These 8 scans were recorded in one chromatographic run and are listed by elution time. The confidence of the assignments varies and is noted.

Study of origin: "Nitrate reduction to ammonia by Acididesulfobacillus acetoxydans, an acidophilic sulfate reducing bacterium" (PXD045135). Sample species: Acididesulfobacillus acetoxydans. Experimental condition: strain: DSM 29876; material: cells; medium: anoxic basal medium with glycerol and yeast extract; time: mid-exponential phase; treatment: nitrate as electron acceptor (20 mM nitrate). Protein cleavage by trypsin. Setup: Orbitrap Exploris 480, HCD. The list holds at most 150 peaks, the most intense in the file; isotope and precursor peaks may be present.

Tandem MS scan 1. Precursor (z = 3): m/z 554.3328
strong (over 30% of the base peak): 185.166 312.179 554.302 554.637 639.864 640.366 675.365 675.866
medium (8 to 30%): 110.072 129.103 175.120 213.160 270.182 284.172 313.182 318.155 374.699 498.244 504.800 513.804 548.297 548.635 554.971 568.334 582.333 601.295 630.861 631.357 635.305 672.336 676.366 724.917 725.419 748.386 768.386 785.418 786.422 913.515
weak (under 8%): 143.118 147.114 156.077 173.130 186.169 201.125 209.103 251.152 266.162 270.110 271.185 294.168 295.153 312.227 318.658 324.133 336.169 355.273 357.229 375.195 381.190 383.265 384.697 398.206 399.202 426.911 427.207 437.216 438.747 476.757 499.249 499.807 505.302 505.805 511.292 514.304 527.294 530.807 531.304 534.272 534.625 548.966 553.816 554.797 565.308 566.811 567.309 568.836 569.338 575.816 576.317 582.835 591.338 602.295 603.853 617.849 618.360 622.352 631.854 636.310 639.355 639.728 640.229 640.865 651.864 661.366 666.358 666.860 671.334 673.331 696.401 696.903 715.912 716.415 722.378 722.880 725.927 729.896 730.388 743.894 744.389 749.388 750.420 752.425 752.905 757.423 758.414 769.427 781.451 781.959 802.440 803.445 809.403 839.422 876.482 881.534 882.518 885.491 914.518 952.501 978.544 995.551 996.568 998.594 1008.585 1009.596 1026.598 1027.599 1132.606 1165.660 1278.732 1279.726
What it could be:
1. VIGLPGDKIQIKDHK - 0.99
Interpreted peaks:
- y5-NH3++, 312.179
- y11++, 639.864
- y11++ isotope, 640.366
- a2, 185.166
- y1-H2O, 129.103
- b3, 270.182
- y13++, 724.917
- y13++ isotope, 725.419
- y10-H2O++, 582.333
- y11-H2O++, 630.861
- b2, 213.160
- y2, 284.172
- y11-H2O++ isotope, 631.357
- immonium H, 110.072
- y10-H2O++ isotope, 582.835
- y11++ 2nd isotope, 640.865
- y13++ 2nd isotope, 725.927
- a4, 355.273
- y13-NH3++, 716.415
- y13-H2O++, 715.912
- y7, 881.534
- y14++, 781.451
- internal PGDK, 398.206
- y3, 399.202
- y4, 527.294
- internal PGD, 270.110
- y11, 1278.732
- y14++ isotope, 781.959
- a2 isotope, 186.169
- y11-H2O++ 2nd isotope, 631.854
- b3 isotope, 271.185
- y12++, 696.401
- internal PGDKI, 511.292
- y1, 147.114
- y6-H2O, 750.420
- y2-H2O, 266.162
- y10++, 591.338
- y11 isotope, 1279.726
- y3-H2O, 381.190
- b4, 383.265
- y12++ isotope, 696.903
Likely also present: SLREDALKLHADHR (3+, m/z 554.30): y1 175.120, b2 201.125, y3 427.207, y4 498.244, b5 601.295, y5 635.305, b6 672.336, y6 748.386, b7 785.418, y7 876.482, b8 913.515, b9 1026.598

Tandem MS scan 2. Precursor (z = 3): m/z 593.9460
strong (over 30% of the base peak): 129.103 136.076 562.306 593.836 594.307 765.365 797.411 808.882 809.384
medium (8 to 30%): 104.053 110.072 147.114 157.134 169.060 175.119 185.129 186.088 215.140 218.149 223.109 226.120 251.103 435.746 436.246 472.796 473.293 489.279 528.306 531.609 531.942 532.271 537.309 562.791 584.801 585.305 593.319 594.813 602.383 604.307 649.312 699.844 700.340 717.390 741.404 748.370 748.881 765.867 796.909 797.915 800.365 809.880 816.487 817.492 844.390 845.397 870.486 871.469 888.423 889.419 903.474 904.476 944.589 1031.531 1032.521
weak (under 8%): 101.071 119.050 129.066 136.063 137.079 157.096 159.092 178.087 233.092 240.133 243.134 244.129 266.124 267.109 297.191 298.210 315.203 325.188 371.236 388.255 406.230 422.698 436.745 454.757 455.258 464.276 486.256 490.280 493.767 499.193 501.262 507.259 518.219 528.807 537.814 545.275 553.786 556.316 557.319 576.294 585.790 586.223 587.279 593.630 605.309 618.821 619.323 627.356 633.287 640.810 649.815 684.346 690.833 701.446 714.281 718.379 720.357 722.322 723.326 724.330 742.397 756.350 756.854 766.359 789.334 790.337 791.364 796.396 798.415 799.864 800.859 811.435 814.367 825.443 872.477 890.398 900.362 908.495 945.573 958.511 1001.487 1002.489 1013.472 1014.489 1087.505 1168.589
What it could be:
1. YSMTEHQWIDGKER - 0.99
Interpreted peaks:
- immonium Y, 136.076
- y13++, 808.882
- y13++ isotope, 809.384
- y12++, 765.365
- y7, 903.474
- y5, 604.307
- y11++, 699.844
- y4, 489.279
- a2, 223.109
- y9++, 584.801
- y9++ isotope, 585.305
- y12++ isotope, 765.867
- y8, 1031.531
- y1, 175.119
- y6, 717.390
- immonium H, 110.072
- y13++ 2nd isotope, 809.880
- b2, 251.103
- y7 isotope, 904.476
- y11++ isotope, 700.340
- y13-NH3++, 800.365
- immonium M, 104.053
- immonium W, 159.092
- y5 isotope, 605.309
- immonium Y isotope, 137.079
- y9, 1168.589
- y10-NH3++, 640.810
- immonium Q, 101.071
- internal HQ, 266.124
- y11-H2O++, 690.833
- internal EH, 267.109
- y4 isotope, 490.280
- y5-NH3, 587.279
- y8-H2O++, 507.259
- b2-H2O, 233.092

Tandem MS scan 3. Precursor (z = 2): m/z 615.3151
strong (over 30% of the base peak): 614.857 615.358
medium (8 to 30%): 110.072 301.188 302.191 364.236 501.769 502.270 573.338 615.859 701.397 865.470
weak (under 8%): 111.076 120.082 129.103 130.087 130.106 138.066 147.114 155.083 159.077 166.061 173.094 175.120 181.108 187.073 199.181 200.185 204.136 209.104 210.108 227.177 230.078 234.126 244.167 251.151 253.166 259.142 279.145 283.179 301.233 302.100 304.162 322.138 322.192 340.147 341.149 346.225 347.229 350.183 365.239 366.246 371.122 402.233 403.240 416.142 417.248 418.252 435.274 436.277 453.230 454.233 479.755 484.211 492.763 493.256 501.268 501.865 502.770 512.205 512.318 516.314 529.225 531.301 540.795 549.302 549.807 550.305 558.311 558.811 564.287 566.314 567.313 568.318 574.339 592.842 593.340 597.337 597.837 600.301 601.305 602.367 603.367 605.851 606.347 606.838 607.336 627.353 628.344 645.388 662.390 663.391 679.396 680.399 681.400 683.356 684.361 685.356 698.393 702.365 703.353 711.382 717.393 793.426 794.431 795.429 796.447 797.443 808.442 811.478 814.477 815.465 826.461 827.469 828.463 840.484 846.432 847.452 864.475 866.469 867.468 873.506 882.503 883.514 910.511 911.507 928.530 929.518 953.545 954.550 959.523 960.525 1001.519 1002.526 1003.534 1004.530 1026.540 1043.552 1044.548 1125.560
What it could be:
1. DADNLQGVLER - 0.99
Interpreted peaks:
- y5, 573.338
- y6, 701.397
- y1, 175.120
- y8, 928.530
- y3, 417.248
- b2, 187.073
- y7, 814.477
- a2, 159.077
- b4, 416.142
- b5, 529.225
- y8-NH3, 911.507
- y8-H2O, 910.511
- y9, 1043.552
- b3, 302.100
- y5 isotope, 574.339
- b5-NH3, 512.205
- y2, 304.162
- y9 isotope, 1044.548
- y3 isotope, 418.252
- y4, 516.314
Likely also present: LLHAMIFTPGK (2+, m/z 614.35): y1 147.114, y2 204.136, b2 227.177, y3 301.188, b3 364.236, y4 402.233, b4 435.274, y5 549.302, b5 566.314, y6 662.390, b6 679.396, y7 793.426

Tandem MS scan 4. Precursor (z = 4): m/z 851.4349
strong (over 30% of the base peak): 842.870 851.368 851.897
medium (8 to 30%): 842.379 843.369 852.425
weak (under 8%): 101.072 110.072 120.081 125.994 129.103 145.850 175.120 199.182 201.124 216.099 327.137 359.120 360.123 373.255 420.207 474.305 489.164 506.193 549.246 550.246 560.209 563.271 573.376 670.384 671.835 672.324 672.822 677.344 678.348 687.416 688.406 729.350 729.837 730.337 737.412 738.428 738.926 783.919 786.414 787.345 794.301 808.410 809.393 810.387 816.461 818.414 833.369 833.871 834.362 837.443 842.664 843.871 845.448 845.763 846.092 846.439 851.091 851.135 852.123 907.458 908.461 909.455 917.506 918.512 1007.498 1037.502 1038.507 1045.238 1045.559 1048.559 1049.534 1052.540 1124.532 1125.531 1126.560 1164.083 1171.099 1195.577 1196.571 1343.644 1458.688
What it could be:
1. ILNM[Oxidation]HGHENPYLLHKELGELMTENVTVVR - 0.80
2. ILNMHGHENPYLLHKELGELM[Oxidation]TENVTVVR - 0.10
Interpreted peaks under the best match:
- y6, 687.416
- y8, 917.506
- y4, 474.305
- y7, 816.461
- y9, 1048.559
- a2, 199.182
- y1, 175.120
- y14-H2O++, 786.414
- y8 isotope, 918.512
- y5, 573.376
- b15++, 907.458
- y3, 373.255
- y6-NH3, 670.384
- immonium H, 110.072
Likely also present: QDDFASEVMKEMNR (2+, m/z 850.38): b3 359.120, y3 420.207, b4 506.193, y4 549.246, y5 677.344

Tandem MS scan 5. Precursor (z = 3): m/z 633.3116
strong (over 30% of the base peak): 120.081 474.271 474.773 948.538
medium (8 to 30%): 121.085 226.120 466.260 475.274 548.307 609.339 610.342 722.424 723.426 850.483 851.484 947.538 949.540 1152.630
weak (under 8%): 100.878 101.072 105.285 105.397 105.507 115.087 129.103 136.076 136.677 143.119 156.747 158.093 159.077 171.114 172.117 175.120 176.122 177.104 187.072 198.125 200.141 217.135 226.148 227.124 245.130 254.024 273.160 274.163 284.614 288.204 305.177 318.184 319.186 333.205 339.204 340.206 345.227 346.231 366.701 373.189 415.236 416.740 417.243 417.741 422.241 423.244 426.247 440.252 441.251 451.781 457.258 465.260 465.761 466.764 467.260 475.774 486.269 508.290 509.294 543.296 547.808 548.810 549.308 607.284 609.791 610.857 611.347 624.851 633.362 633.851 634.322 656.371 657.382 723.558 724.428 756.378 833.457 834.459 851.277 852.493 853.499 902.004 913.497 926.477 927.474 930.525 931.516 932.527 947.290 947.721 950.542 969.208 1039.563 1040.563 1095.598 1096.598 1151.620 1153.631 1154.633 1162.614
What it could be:
1. DANEAMNLLGLEDSHLR - 0.85
2. GLEDVNNYM[Oxidation]KNGMAAVR - 0.05
Interpreted peaks under the best match:
- y10, 1152.630
- y1, 175.120
- y10 isotope, 1153.631
- y8, 926.477
- y9, 1039.563
- y8 isotope, 927.474
- a2, 159.077
- y9 isotope, 1040.563
- b2, 187.072
- y2, 288.204
- y10 2nd isotope, 1154.633
- y6, 756.378
- y11-H2O++, 624.851
- y1 isotope, 176.122
- y1-NH3, 158.093
Likely also present: LGFPQLTYGIR (2+, m/z 632.86): b2 171.114, b3 318.184, y3 345.227, b4 415.236, y4 508.290, b5 543.296, y5 609.339, y6 722.424, y7 850.483, y10 1151.620

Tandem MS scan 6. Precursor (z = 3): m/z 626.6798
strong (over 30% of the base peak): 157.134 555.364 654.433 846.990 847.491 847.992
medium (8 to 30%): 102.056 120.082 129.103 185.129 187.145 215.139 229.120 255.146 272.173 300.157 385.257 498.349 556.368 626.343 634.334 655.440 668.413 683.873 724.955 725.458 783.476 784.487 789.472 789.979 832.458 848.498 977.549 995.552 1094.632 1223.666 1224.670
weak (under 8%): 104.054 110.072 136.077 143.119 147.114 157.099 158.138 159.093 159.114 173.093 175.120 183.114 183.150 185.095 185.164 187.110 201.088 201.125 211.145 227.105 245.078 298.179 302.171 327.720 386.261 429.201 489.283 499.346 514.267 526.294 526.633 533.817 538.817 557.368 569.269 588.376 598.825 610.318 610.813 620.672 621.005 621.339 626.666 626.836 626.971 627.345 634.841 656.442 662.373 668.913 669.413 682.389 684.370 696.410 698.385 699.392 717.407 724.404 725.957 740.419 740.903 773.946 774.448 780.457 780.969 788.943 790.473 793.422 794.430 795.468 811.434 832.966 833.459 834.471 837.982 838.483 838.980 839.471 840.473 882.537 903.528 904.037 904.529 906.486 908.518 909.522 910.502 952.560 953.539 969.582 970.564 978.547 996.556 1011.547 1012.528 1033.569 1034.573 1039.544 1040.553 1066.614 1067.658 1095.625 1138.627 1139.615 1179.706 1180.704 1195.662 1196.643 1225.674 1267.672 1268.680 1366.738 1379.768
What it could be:
1. TLSPIVAYSTLLRGDGSK - 0.90
Interpreted peaks:
- a2, 187.145
- y1-H2O, 129.103
- y12++, 634.334
- y13++, 683.873
- y16++, 832.458
- b2, 215.139
- y13++ isotope, 684.370
- y15++, 788.943
- prec-H2O+++, 620.672
- y16++ isotope, 832.966
- prec-H2O+++ isotope, 621.005
- immonium Y, 136.077
- y12, 1267.672
- y15+++, 526.294
- y11, 1196.643
- y12 isotope, 1268.680
- b10, 1033.569
- y11++, 598.825
- y1, 147.114
- y12++ isotope, 634.841
- y14++, 740.419
- y15+++ isotope, 526.633
- y13, 1366.738
- b10 isotope, 1034.573
- prec-H2O+++ 2nd isotope, 621.339
- b3, 302.171
Likely also present: ALDEIRPISVEVGLLPR (3+, m/z 626.37): y1 175.120, b2 185.129, y2 272.173, b3 300.157, y3 385.257, b4 429.201, y5 555.364, y6 654.433, b6 698.385, y7 783.476, y9 969.582, b9 995.552, b10 1094.632, b11 1223.666, b13 1379.768

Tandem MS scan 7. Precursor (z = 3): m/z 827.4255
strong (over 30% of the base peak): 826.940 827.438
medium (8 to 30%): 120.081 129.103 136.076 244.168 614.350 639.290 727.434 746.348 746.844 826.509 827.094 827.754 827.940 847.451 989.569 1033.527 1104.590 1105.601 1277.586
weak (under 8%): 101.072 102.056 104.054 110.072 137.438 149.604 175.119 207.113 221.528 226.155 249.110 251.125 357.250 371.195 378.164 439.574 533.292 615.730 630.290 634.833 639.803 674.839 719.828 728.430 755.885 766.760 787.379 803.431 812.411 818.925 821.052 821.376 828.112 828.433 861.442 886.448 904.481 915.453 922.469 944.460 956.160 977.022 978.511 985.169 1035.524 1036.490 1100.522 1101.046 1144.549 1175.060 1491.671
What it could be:
1. FSLGRQNTEEDVDYVLEQLPK - 0.99
Interpreted peaks:
- immonium F, 120.081
- immonium Y, 136.076
- y6, 727.434
- b11++, 639.290
- y2, 244.168
- y1-H2O, 129.103
- y9, 1104.590
- b13++, 746.348
- y8, 989.569
- b11, 1277.586
- y9 isotope, 1105.601
- y5, 614.350
- b9, 1033.527
- b13++ isotope, 746.844
- y3, 357.250
- b13, 1491.671
- b8-H2O, 886.448
- immonium E, 102.056
- b11-H2O++, 630.290
- b8, 904.481
- b7, 803.431
- internal LEQ, 371.195
- b10-H2O, 1144.549
- immonium Q, 101.072
- y2-H2O, 226.155
- a2, 207.113
- internal VDY, 378.164

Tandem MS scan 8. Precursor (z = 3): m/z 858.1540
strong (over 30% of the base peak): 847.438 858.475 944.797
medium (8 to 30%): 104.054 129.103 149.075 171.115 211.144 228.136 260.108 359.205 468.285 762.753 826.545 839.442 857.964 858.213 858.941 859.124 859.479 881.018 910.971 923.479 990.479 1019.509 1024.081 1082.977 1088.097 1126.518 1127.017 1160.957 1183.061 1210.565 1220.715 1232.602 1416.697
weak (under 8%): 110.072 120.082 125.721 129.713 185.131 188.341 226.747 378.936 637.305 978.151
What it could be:
1. VAVQEGDIANELLASVHPLTIVGVK - 0.90
Interpreted peaks:
- b11, 1126.518
- y1-H2O, 129.103
- y8, 826.545
- y17++, 881.018
- y21++, 1088.097
- y12, 1220.715
- b2, 171.115
- immonium H, 110.072